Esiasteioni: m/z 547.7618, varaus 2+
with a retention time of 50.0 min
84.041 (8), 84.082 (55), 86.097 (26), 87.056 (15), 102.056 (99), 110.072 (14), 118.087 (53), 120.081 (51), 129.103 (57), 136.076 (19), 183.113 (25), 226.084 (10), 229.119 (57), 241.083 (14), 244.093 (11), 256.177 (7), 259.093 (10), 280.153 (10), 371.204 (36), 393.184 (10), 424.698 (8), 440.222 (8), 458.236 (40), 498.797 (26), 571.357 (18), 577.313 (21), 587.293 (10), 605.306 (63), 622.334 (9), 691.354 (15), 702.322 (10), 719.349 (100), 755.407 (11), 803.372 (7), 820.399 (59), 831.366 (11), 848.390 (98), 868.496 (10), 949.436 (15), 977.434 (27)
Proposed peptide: RVDSFNEEV, probability 99%
Modified residues: none
Molecular formula: C46H71N13O18
Calculated monoisotopic mass: 1093.5040 Da
Share of listed intensity explained: 74%
Bonds covered: 7 of 8
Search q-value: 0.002
Protein: Integrin beta-5 (ITGB5, P18084)
Order taken from the database: R1-V2
Labelled peaks: 87.06 imm(N); 102.06 imm(E); 118.09 y1+; 120.08 imm(F); 226.08 int. NE-H2O; 229.12 y2-H2O+; 241.08 int. EE-H2O; 244.09 int. NE; 256.18 b2+; 259.09 int. EE; 371.20 b3+; 424.70 b7++; 440.22 b4-H2O+; 458.24 b4+; 577.31 a5+; 587.29 b5-H2O+; 605.31 b5+; 691.35 a6+; 702.32 b6-NH3+; 719.35 b6+; 820.40 a7+; 831.37 b7-NH3+; 848.39 b7+; 949.44 a8+; 977.43 b8+

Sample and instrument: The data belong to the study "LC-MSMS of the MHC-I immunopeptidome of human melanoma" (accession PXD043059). Sample from Homo sapiens. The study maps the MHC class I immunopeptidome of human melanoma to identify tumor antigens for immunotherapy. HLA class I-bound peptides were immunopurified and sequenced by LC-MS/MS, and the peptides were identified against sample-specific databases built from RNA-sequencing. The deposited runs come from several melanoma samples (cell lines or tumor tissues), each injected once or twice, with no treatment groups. Conditions of this sample: extract: MHC class I immunoprecipitated peptides. The peptides were analyzed without enzymatic digestion. The peptides were measured on orbitrap.